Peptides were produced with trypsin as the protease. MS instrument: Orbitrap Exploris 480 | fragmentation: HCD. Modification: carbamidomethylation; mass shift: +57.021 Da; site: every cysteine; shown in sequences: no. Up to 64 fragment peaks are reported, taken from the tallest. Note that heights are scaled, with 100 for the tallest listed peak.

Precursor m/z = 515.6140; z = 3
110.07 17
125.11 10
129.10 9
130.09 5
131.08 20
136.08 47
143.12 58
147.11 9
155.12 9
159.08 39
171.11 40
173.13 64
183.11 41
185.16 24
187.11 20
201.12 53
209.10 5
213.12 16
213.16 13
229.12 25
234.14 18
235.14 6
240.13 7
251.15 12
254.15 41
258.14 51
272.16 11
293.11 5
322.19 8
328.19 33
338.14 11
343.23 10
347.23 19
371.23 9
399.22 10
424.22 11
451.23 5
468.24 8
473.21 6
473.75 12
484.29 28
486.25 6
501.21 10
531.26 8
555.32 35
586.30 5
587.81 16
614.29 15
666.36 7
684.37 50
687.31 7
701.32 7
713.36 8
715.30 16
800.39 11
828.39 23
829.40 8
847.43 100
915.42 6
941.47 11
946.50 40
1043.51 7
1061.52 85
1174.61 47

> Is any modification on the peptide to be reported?
None to report.

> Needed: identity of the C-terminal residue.
Lysine, K.

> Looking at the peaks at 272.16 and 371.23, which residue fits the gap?
Gap 99.07: valine (V), residue mass 99.07.

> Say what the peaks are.
110.07 [immonium H], 129.10 [y1-H2O], 130.09 [y1-NH3], 131.08 [int SA-CO], 136.08 [immonium Y], 143.12 [int AV-CO], 147.11 [y1], 159.08 [int SA], 171.11 [int AV], 173.13 [a2], 183.11 [b2-H2O], 185.16 [int VL-CO], 201.12 [b2], 209.10 [int AH], 213.16 [int VL], 229.12 [int LD], 234.14 [y2], 240.13 [int SAV-H2O], 251.15 [int HL], 254.15 [b3-H2O], 258.14 [int SAV], 272.16 [b3], 293.11 [int YE], 322.19 [int AHL], 328.19 [int VLD], 338.14 [int EAH], 343.23 [a4], 347.23 [y3], 371.23 [b4], 399.22 [int AVLD], 424.22 [y7++], 451.23 [int EAHL], 473.75 [y8++], 484.29 [y4], 501.21 [int YEAH], 531.26 [y9++], 555.32 [y5], 587.81 [y10++], 666.36 [y6-H2O], 684.37 [y6], 847.43 [y7], 946.50 [y8], 1043.51 [y9-H2O], 1061.52 [y9], 1174.61 [y10]

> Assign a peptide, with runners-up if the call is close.
LSAVLDVYEAHLSK
Probability correct: 99%
Next best: none in contention

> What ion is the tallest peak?
It is y7 at m/z 847.43: the last 7 residues (YEAHLSK), charge 1+.